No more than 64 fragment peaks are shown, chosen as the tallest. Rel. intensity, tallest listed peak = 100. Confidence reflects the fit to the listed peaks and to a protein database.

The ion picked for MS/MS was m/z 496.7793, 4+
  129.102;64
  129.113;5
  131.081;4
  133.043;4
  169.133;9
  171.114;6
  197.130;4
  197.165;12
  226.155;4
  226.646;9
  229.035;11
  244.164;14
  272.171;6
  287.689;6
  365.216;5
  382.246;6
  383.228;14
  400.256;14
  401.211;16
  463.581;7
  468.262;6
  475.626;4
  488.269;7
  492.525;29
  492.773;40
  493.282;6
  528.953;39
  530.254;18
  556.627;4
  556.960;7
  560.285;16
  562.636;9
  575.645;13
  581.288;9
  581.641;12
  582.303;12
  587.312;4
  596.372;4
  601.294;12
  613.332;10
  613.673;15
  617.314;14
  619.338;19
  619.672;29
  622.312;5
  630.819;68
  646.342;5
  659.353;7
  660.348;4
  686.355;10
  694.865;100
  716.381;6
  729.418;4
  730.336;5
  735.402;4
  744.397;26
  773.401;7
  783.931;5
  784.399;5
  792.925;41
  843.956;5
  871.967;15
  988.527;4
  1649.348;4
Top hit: KIGTPVKVRFQEAEERP (very high)
Modifications: none | Chemical formula: C88H146N26O26 | Calculated mass: 1983.0902 Da | Precursor error: -1.0 ppm | Matched intensity: 66% | Cleavages seen: 13 of 16 | Protein: Heat shock protein 105 kDa (HSPH1, Q92598) | Species: Homo sapiens | Measured neutral mass: 1983.088 Da | Residues the ladder does not order: R9-Q11, R16-P17
Fragment ions: 272.171 is y2 +RP, 401.211 is y3 +E, 530.254 is y4 +E, 601.294 is y5 +A, 730.336 is y6 +E, 581.288 is y9++ +RFQ, 630.819 is y10++ +V, 694.865 is y11++ +K, 463.581 is y11+++, 744.397 is y12++ +V, 792.925 is y13++ +P, 528.953 is y13+++, 562.636 is y14+++ +T, 871.967 is y15++ +G, 581.641 is y15+++, 619.338 is y16+++ +I, 400.256 is b4, 596.372 is b6 +PV, 622.312 is y10-NH3++, 686.355 is y11-NH3++, 735.402 is y12-H2O++, 382.246 is b4-H2O, 383.228 is b4-NH3, 783.931 is b14-NH3++, 492.525 is precursor-NH3++++, 169.133 is internal PV-CO, 171.114 is internal IG, 197.130 is internal PV, 129.113 is imm R, 492.773 is precursor-NH3++++ iso1, 619.672 is y16+++ iso1

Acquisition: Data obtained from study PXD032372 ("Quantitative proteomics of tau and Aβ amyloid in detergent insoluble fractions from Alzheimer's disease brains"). The specimen is from Homo sapiens. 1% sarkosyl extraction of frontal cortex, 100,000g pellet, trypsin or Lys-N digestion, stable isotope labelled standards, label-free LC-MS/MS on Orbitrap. Experimental condition: material: frontal cortex; clinical group: Alzheimer's disease. The proteins underwent Lys-N digestion. The spectra come from Orbitrap Eclipse, and fragmentation was by HCD.